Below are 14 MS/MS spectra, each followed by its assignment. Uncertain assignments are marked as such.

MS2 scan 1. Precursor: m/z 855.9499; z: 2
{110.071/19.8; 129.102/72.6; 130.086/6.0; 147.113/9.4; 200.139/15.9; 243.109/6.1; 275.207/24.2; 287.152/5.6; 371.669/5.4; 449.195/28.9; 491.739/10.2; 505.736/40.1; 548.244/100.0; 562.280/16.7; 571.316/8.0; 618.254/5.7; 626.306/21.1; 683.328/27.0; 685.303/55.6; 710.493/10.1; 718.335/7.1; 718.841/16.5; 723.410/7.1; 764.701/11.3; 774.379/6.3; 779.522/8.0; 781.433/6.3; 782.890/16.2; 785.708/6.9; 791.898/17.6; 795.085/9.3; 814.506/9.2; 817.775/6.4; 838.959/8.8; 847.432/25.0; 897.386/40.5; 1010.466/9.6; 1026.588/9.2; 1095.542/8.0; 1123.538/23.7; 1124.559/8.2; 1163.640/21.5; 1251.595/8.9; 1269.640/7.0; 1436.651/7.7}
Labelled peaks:
mz,ion
110.071,imm(H)
129.102,y1-H2O
130.086,y1-NH3
147.113,y1
200.139,internal-AK
243.109,internal-QN
275.207,y2
287.152,b2-NH3
449.195,b7++
505.736,b8++
548.244,b4
562.280,b9++
571.316,y5-NH3
626.306,b10++
683.328,b11++
685.303,b5
718.841,b12++
774.379,b13-NH3++
782.890,b13++
814.506,y7
847.432,precursor-NH3++
897.386,b7
1010.466,b8
1026.588,y9
1123.538,b9
1163.640,y10
1251.595,b10
Putative peptide: FREDHPDLIQNAKK - almost certain
Mods: none
Organism: Homo sapiens

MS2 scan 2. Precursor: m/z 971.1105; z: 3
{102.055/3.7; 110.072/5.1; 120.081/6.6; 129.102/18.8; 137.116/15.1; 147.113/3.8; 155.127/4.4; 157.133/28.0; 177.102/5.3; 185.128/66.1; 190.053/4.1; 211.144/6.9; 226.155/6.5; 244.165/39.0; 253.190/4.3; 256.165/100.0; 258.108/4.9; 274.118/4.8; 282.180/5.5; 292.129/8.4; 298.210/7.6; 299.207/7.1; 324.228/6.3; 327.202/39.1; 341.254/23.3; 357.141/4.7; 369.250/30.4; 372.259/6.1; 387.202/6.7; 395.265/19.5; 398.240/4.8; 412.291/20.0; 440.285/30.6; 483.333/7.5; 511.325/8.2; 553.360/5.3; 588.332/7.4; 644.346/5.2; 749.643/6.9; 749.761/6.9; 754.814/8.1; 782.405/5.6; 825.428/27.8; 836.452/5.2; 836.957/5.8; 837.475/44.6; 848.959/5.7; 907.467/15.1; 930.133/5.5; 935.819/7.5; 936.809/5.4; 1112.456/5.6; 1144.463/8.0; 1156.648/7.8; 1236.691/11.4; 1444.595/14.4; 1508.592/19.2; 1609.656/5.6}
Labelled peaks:
mz,ion
102.055,imm(E)
129.102,y1-H2O
147.113,y1
157.133,a2
185.128,b2
226.155,y2-H2O
244.165,y2
256.165,b3
298.210,internal-LAL
327.202,internal-AALA
341.254,a4
369.250,b4
372.259,y3
412.291,a5
440.285,b5
588.332,y5
754.814,y12++
1112.456,y20-CH4SO++
1144.463,y20++
1609.656,y13
Putative peptide: LAALALASSENSSSTPEEC[+57.0215]EEM[+15.9949]SEKPK - highly likely
Mods: carbamidomethylation on C19 and oxidation on M22
Organism: Homo sapiens

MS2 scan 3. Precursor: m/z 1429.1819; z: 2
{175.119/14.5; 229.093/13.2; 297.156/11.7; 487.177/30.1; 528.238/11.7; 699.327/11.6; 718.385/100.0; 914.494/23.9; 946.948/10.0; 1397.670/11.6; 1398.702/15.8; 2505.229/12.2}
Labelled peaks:
mz,ion
229.093,b2
297.156,internal-PAQ
487.177,b4
699.327,b6
718.385,y6
Putative peptide: NNEELVVSASC[+57.0215]KEPEQEPVPAQFQK - about even

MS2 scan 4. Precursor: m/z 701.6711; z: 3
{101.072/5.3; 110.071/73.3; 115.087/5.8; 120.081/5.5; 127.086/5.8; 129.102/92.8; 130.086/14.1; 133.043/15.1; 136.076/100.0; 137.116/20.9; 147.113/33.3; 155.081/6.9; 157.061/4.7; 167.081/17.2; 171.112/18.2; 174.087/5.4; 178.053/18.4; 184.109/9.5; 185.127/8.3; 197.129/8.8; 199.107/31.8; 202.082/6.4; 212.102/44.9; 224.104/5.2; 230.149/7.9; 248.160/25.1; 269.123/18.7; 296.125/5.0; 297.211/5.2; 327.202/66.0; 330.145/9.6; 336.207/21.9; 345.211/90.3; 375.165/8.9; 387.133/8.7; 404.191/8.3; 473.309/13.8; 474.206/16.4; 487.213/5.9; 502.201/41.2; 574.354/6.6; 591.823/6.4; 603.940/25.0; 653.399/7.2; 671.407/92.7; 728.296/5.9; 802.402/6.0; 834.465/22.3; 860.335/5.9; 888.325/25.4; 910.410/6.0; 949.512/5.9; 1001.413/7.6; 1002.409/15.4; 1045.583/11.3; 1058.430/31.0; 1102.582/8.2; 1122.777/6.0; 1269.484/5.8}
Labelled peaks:
mz,ion
110.071,imm(H)
127.086,internal-GP-CO
129.102,y1-H2O
130.086,y1-NH3
133.043,imm(C(cam))
136.076,imm(Y)
147.113,y1
155.081,internal-GP
171.112,internal-LG
174.087,a2
184.109,internal-PN-CO
199.107,internal-PT
202.082,b2
212.102,internal-PN
230.149,y2-H2O
248.160,y2
269.123,internal-GPN
327.202,y3-H2O
336.207,y6++
345.211,y3
375.165,internal-PNY
387.133,internal-PEC[+57.0215]
473.309,y4
474.206,a4
502.201,b4
574.354,y5
653.399,y6-H2O
671.407,y6
728.296,b6
834.465,y7
860.335,a7
888.325,b7
1001.413,b8
1058.430,b9
1102.582,y10
Putative peptide: NSYHPEC[+57.0215]LGPNYPTKPTK - almost certain
Mods: carbamidomethylation on C7
Organism: Homo sapiens

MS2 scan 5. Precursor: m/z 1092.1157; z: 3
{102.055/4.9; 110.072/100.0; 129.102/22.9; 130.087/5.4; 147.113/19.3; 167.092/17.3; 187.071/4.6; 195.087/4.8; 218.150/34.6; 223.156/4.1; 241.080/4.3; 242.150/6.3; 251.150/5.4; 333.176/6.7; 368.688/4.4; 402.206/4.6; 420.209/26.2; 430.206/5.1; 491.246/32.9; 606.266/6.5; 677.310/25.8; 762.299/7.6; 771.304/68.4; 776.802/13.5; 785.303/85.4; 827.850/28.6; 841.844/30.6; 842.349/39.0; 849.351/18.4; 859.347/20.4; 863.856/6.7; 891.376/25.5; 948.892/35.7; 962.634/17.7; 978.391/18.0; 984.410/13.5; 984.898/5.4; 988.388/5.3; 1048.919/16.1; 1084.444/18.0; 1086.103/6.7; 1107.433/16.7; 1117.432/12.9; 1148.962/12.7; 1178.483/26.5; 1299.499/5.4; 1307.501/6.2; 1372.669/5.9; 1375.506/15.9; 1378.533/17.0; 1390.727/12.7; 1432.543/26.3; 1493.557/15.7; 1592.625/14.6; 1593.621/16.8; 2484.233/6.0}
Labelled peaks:
mz,ion
102.055,imm(E)
110.072,imm(H)
129.102,y1-H2O
130.087,y1-NH3
147.113,y1
167.092,y3++
187.071,internal-GE
195.087,internal-GH
218.150,y2
223.156,internal-HI-CO
251.150,internal-HI
333.176,y3
402.206,y4-H2O
420.209,y4
430.206,b4
491.246,y5
606.266,y6
677.310,y7
776.802,b14-NH3++
785.303,b14++
841.844,b15++
842.349,b15++ isotope
849.351,y9
859.347,b8
891.376,b16++
948.892,b17++
978.391,y10
984.410,b18++
988.388,b9
1048.919,b19++
1084.444,b20++
1086.103,precursor-H2O+++
1107.433,y11
1117.432,b10
1148.962,b21++
1178.483,y12
1299.499,b24++
1307.501,y13
1375.506,b12
1378.533,y14
1432.543,b13
1493.557,y15
1592.625,y16
1593.621,y16 isotope
Putative peptide: SRGEQEGDEEEEGHIVDAEAEEGDADASDAK - almost certain
Mods: none
Organism: Homo sapiens

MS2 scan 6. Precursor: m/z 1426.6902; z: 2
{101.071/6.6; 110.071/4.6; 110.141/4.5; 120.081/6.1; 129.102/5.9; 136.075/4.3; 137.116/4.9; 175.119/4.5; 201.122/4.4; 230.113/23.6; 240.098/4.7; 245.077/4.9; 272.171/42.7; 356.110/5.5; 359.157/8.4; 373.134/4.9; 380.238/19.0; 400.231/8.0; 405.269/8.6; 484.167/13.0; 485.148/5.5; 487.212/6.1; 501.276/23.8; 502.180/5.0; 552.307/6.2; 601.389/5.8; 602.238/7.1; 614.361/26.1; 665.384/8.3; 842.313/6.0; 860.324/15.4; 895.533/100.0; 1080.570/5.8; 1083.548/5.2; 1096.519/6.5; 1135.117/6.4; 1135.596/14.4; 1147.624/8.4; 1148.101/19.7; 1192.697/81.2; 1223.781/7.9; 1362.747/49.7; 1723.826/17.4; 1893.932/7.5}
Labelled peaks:
mz,ion
101.071,imm(Q)
175.119,y1
201.122,internal-SL
230.113,b2
245.077,internal-DE
272.171,y2
359.157,b3
373.134,internal-EQD
400.231,y3
487.212,b4
501.276,y4
502.180,internal-EQDE
602.238,b5
614.361,y5
842.313,b7-H2O
860.324,b7
895.533,y8
1192.697,y11
Putative peptide: TQEQDEEVGLGTEEDPSLPALLTQPR - highly likely
Mods: none
Organism: Homo sapiens

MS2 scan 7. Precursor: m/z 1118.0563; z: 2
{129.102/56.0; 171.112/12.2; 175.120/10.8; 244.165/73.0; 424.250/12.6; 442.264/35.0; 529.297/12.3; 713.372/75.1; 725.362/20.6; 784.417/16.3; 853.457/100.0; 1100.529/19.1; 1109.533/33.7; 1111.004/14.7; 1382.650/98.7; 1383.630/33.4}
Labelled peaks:
mz,ion
129.102,y1-H2O
244.165,y2
424.250,y4-H2O
442.264,y4
529.297,y5
713.372,y7
725.362,b7
784.417,y8
853.457,b8
1109.533,precursor-NH3++
1382.650,y14
Putative peptide: KFSGFSAKPNNSGEAPSSPTPK - highly likely
Mods: none
Organism: Homo sapiens

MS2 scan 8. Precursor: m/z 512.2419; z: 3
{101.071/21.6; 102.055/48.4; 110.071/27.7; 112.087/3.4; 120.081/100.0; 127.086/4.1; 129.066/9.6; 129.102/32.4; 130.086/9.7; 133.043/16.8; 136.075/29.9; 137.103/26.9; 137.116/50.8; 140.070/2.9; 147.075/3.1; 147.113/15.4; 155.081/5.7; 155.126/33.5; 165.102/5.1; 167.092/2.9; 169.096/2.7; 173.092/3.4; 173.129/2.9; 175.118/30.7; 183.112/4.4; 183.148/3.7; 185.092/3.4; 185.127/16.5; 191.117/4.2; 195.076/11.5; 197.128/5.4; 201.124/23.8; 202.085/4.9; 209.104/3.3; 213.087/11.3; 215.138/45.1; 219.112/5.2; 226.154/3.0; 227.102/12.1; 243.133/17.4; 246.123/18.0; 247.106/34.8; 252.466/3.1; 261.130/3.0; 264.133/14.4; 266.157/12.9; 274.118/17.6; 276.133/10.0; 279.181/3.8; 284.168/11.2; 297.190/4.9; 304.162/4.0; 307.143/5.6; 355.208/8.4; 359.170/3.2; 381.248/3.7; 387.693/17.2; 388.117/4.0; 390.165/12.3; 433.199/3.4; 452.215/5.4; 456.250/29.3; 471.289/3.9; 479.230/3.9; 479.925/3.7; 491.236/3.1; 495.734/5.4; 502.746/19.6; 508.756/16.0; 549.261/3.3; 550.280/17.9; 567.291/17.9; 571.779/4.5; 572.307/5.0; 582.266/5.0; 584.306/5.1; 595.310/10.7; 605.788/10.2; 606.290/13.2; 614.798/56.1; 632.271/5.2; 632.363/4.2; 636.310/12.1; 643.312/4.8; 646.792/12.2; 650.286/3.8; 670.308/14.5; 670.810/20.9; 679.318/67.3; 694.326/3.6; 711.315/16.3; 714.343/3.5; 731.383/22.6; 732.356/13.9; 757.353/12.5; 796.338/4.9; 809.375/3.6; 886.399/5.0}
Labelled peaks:
mz,ion
102.055,imm(E)
112.087,imm(R-NH3)
175.118,y1
215.138,a2
243.133,b2
304.162,y2
387.693,y6++
452.215,y7++
508.756,y8++
582.266,y9++
614.798,y10-CH4SO++
643.312,y5-NH3
646.792,y10++
679.318,y11-CH4SO++
711.315,y11++
757.353,y6-NH3
886.399,y7-NH3
Putative peptide: IEEM[+15.9949]LENAERER - highly likely
Mods: oxidation on M4
Organism: Homo sapiens

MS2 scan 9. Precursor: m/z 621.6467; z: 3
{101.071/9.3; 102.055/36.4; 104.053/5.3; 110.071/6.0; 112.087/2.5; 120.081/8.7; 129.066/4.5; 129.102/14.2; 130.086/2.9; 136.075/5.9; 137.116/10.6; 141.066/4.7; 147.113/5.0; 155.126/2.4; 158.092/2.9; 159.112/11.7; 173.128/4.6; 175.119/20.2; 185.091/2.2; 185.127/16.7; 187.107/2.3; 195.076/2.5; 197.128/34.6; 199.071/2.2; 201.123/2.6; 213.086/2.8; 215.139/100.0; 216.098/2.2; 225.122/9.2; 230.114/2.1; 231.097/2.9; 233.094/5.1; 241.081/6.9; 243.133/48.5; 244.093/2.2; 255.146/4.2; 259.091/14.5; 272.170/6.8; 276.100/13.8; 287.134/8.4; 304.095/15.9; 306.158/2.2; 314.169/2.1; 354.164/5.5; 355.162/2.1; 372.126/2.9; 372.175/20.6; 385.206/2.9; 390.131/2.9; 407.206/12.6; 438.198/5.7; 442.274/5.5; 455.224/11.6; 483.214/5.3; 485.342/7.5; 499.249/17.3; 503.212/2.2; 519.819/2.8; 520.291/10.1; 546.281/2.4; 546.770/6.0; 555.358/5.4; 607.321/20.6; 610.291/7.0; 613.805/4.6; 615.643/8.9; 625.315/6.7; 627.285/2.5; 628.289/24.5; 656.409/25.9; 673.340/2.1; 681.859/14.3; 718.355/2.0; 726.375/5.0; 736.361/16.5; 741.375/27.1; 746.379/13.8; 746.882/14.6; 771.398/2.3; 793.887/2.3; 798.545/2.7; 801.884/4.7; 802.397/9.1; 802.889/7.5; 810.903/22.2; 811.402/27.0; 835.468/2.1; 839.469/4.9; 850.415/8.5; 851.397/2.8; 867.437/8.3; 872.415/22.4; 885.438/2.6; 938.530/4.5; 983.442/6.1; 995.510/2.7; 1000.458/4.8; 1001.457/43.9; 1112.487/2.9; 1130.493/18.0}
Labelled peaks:
mz,ion
102.055,a1
104.053,imm(M)
112.087,imm(R-NH3)
158.092,y1-NH3
173.128,internal-SL-CO
175.119,y1
201.123,internal-SL
215.139,a2
216.098,internal-NE-CO
225.122,b2-H2O
231.097,internal-EE-CO
233.094,internal-TM
241.081,internal-EE-H2O
243.133,b2
244.093,internal-NE
259.091,internal-EE
306.158,y2
354.164,b3-H2O
372.175,b3
407.206,y3
483.214,b4-H2O
520.291,y4
607.321,y5
615.643,precursor-H2O+++
625.315,y10++
673.340,y11-NH3++
681.859,y11++
718.355,y6-H2O
736.361,y6
746.379,y12++
746.882,y12++ isotope
801.884,y13-H2O++
802.397,y13-NH3++
810.903,y13++
811.402,y13++ isotope
850.415,y7
867.437,y14++
885.438,b7
995.510,b8-H2O
Putative peptide: ELEELRDKNESLTMR - almost certain
Mods: none
Organism: Homo sapiens

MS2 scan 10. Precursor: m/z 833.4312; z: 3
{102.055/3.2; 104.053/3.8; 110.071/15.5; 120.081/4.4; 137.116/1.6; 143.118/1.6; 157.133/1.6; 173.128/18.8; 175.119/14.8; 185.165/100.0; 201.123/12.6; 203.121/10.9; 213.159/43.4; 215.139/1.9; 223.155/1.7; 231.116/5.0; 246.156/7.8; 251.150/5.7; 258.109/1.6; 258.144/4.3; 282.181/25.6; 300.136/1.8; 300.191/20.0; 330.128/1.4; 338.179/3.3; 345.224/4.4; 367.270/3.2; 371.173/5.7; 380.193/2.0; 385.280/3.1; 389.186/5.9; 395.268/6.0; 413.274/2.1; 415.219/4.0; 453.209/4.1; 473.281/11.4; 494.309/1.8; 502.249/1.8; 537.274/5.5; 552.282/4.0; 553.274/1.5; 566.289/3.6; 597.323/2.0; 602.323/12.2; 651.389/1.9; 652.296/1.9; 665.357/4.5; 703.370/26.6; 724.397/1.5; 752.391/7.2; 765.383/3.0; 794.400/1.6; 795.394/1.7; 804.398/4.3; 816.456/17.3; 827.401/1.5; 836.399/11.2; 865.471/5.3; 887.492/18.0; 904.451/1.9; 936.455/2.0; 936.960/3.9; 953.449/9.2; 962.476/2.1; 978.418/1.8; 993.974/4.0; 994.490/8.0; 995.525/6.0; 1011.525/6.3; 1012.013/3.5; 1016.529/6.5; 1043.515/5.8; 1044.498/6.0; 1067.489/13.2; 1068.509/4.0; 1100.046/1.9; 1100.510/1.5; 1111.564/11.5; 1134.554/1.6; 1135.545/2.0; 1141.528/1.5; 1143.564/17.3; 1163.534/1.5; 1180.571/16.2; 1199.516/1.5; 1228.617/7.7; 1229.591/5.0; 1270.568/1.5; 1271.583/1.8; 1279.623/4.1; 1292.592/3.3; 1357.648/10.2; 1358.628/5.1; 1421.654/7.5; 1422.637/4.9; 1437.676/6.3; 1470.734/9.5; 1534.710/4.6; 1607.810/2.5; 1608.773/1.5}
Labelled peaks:
mz,ion
102.055,imm(E)
104.053,imm(M)
110.071,imm(H)
173.128,internal-SI-CO
175.119,y1
185.165,a2
201.123,internal-SI
213.159,b2
215.139,internal-LT
223.155,internal-LH-CO
246.156,y2
251.150,internal-LH
258.109,internal-EQ
282.181,b3-H2O
300.191,b3
330.128,internal-EEA
338.179,internal-SLH
345.224,y3
380.193,internal-HLE
385.280,a4
395.268,b4-H2O
413.274,b4
415.219,internal-SIVD
453.209,internal-DSLH
473.281,y4
602.323,y5
703.370,y6
804.398,y14-CH4SO++
816.456,y7
827.401,y14-H2O++
836.399,y14++
887.492,y8
936.455,y16++
936.960,y16++ isotope
993.974,y17++
1016.529,y9
1043.515,y18++
1100.046,y19++
1111.564,y20-CH4SO++
1134.554,y20-H2O++
1143.564,y20++
1228.617,y11-CH4SO
1357.648,y12-CH4SO
1421.654,y12
1470.734,y13-CH4SO
Putative peptide: LVSIVDSLHLEM[+15.9949]EEALTEQVAR - almost certain
Mods: oxidation on M12
Organism: Homo sapiens

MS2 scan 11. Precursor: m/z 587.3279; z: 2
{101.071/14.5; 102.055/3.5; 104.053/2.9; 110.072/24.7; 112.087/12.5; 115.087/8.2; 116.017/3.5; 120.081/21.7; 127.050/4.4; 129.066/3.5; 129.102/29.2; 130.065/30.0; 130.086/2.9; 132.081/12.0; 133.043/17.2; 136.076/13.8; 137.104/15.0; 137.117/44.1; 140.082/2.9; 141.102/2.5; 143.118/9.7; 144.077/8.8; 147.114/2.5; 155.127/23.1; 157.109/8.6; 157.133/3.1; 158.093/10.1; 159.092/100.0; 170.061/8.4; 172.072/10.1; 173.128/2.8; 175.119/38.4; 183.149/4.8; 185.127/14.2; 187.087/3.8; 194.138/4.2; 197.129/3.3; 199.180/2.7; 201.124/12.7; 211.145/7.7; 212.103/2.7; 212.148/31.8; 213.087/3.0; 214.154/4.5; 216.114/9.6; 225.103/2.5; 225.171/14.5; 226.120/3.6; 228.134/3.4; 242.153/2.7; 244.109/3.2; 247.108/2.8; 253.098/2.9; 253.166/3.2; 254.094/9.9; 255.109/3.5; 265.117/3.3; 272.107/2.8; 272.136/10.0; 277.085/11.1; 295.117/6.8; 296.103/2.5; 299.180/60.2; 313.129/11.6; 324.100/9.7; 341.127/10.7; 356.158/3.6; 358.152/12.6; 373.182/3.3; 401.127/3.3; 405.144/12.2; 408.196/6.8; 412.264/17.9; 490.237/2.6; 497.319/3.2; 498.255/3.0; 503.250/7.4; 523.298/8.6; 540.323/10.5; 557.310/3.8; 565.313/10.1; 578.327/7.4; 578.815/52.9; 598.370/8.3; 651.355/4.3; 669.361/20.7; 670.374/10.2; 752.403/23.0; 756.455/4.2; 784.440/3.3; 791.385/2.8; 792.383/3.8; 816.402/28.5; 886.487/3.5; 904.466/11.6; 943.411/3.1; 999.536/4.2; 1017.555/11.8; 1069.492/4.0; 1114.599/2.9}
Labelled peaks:
mz,ion
112.087,imm(R-NH3)
157.109,y1-H2O
158.093,y1-NH3
159.092,imm(W)
175.119,y1
253.166,b2-NH3
272.136,y2-NH3
373.182,y3-NH3
497.319,b4
578.327,precursor-H2O++
578.815,precursor-NH3++
598.370,b5
756.455,a6
784.440,b6
791.385,y6
904.466,y7
999.536,b8
1017.555,y8
Putative peptide: RLLNTWTNR - almost certain
Mods: none
Organism: Homo sapiens

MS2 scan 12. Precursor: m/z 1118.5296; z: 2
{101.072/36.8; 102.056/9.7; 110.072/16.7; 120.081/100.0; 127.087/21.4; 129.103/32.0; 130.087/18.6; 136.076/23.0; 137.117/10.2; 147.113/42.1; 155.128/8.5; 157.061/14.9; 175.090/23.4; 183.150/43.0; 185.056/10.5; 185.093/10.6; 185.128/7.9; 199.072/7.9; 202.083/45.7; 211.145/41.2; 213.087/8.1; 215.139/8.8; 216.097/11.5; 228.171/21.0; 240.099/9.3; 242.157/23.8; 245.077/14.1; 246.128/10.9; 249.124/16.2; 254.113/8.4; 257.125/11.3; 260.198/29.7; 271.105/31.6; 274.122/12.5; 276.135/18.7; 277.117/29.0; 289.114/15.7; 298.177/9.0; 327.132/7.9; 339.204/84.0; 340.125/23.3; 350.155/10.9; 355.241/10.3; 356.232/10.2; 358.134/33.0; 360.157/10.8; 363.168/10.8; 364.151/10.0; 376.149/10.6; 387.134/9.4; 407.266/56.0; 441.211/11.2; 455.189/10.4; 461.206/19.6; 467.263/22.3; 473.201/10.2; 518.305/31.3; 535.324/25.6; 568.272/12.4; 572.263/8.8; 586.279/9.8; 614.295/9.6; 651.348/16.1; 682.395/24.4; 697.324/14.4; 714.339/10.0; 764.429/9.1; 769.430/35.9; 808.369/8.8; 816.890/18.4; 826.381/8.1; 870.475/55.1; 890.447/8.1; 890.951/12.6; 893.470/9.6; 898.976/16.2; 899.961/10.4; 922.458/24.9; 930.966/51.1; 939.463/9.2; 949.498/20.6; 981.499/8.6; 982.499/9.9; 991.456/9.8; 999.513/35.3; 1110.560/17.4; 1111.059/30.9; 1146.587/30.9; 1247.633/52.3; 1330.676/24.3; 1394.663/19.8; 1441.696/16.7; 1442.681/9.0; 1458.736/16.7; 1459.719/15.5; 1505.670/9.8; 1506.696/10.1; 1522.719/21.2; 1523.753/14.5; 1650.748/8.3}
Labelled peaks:
mz,ion
101.072,imm(Q)
102.056,imm(E)
120.081,imm(F)
129.103,y1-H2O
130.087,y1-NH3
147.113,y1
183.150,internal-PL-CO
185.056,b2-NH3
185.093,internal-SP
202.083,b2
211.145,internal-PL
249.124,internal-TF
257.125,internal-QQ
260.198,y2
271.105,b3-H2O
276.135,internal-FQ
277.117,internal-FE
289.114,b3
298.177,internal-SPL
339.204,internal-PLQ
358.134,b4-H2O
363.168,internal-SFQ
376.149,b4
407.266,y3
455.189,b5-H2O
467.263,internal-PLQQ
473.201,b5
518.305,y4-NH3
535.324,y4
568.272,b6-H2O
586.279,b6
614.295,internal-PLQQM[+15.9949]
682.395,y5
697.324,b7-NH3
714.339,b7
769.430,y6
816.890,y13-H2O++
870.475,y7
922.458,y15-NH3++
930.966,y15++
981.499,y8-H2O
982.499,y8-NH3
999.513,y8
1146.587,y9
1247.633,y10
1330.676,y11-CH4SO
1394.663,y11
1458.736,y12-CH4SO
1522.719,y12
Putative peptide: SNSSPLQQM[+15.9949]TFETSFQFLK - almost certain
Mods: oxidation on M9
Organism: Homo sapiens

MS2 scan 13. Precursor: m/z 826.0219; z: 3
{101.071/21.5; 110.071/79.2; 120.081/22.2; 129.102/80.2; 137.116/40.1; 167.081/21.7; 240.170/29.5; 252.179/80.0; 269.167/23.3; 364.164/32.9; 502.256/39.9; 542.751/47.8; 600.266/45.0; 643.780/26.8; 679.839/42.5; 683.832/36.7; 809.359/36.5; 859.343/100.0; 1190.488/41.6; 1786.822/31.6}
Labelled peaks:
mz,ion
110.071,imm(H)
120.081,imm(F)
129.102,y1-H2O
364.164,y3
502.256,b4
542.751,b9++
600.266,b10++
643.780,b11++
809.359,b14++
859.343,y7
1190.488,y10
Putative peptide: RC[+57.0215]GKPPC[+57.0215]EVDSPSFPC[+57.0215]THC[+57.0215]GK - highly likely
Mods: carbamidomethylation on C2, carbamidomethylation on C7, carbamidomethylation on C16 and carbamidomethylation on C19
Organism: Homo sapiens

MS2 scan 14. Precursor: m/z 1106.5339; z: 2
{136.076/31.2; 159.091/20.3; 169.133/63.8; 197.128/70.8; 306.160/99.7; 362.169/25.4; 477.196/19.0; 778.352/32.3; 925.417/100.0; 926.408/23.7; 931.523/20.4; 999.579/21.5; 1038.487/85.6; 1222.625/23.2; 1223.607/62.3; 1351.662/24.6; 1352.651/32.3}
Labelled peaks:
mz,ion
136.076,imm(Y)
169.133,a2
197.128,b2
306.160,y2
362.169,internal-PYT
477.196,internal-PYTD
778.352,y7
925.417,y8
1038.487,y9
1222.625,y11
1351.662,y12
Putative peptide: VPYTDDGLEAIIFTAQGDMR - highly likely
Mods: none
Organism: Homo sapiens

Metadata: This one is from Homo sapiens. Recorded for this sample: strain: HEK293T; material: nuclear extract pull-down; extract: mononucleosome pull-down, in-gel digest; bait: H2AK119ub1 mononucleosome and unmodified H2A mononucleosome mixed. Enzyme used for proteolysis: trypsin. The instrument in this experiment was Q Exactive; ions were fragmented by HCD.